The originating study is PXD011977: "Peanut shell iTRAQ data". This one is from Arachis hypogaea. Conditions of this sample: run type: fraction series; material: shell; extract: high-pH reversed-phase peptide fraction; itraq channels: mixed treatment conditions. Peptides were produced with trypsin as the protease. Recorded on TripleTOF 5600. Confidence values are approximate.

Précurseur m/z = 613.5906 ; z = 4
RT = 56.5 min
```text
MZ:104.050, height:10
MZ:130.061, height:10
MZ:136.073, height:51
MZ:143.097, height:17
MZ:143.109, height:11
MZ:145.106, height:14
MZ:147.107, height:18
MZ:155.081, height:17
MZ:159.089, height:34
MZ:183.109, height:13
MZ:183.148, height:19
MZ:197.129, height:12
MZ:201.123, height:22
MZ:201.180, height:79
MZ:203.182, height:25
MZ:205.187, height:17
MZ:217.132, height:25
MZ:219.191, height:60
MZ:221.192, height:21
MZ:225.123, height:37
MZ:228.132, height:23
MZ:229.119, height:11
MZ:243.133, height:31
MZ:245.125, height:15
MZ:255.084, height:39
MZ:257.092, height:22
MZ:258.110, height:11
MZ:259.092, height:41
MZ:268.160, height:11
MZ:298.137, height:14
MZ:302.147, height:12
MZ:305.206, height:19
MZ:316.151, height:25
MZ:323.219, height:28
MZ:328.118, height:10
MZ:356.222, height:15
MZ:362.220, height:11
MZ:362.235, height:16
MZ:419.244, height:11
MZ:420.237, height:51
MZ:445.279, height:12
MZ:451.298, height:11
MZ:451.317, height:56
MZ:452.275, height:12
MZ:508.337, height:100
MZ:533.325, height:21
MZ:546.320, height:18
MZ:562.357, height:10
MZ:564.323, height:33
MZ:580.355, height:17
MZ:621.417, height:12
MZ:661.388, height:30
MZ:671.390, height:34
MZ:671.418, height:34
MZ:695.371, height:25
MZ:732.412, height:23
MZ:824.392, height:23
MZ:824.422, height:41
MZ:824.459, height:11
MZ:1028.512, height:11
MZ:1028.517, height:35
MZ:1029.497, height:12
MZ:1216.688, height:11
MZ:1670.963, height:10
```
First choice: [+304.2054]-GTTMEFGVALVEQLYGK[+304.2054] [firm, 99%]
Molecular formula: C97[13C]14H179N25[15N]2O32S | Calculated mass: 2450.3341 Da | Error: -0.3 ppm | Backbone bonds with an ion: 8 of 16 | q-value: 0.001 | Order taken from the database: F6-G7, V8-L14
Fragment ions:
- imm(Y), 136.073
- internal GVA, 228.132
- b1, 362.235
- b2-18, 445.279
- y1, 451.317
- y2, 508.337
- b3-18, 546.320
- b3, 564.323
- y3, 671.390
- b4, 695.371
- y11-17^2, 732.412
- b5, 824.422
- b7, 1028.512